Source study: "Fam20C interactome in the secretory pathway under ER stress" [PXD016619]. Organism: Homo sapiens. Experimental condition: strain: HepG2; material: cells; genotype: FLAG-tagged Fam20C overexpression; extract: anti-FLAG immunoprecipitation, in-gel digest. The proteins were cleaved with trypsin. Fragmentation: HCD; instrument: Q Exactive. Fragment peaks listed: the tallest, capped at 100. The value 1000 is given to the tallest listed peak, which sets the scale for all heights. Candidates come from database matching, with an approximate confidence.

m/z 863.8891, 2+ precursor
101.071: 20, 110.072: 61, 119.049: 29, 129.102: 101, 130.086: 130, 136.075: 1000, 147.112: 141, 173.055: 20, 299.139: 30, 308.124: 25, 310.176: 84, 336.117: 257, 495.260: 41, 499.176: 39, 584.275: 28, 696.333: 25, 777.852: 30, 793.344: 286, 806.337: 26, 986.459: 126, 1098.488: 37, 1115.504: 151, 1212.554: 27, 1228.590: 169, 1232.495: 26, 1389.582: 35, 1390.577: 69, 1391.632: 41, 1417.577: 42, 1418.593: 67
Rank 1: GDYYLEGYRDNAYK
How sure: secure, 99%
Monoisotopic mass: 1725.7635 Da | Matched intensity: 79% | Cleavages seen: 8 of 13 | Protein: Protein-L-isoaspartate O-methyltransferase domain-containing protein 1 (PCMTD1, Q96MG8) | Measured neutral mass: 1725.764 Da | Order not fixed by the main ion series: G1-D2, G7-D10, N11-A12
Assigned peaks:
147.112 y1 +K
310.176 y2 +Y
495.260 y4 +NA
986.459 y8
1115.504 y9 +E
1228.590 y10 +L
1391.632 y11 +Y
696.333 y11++
777.852 y12++ +Y
173.055 b2 +GD
336.117 b3 +Y
499.176 b4 +Y
1232.495 b10
1417.577 b12 +NA
129.102 y1-H2O
130.086 y1-NH3
1098.488 y9-NH3
308.124 a3
136.075 immonium Y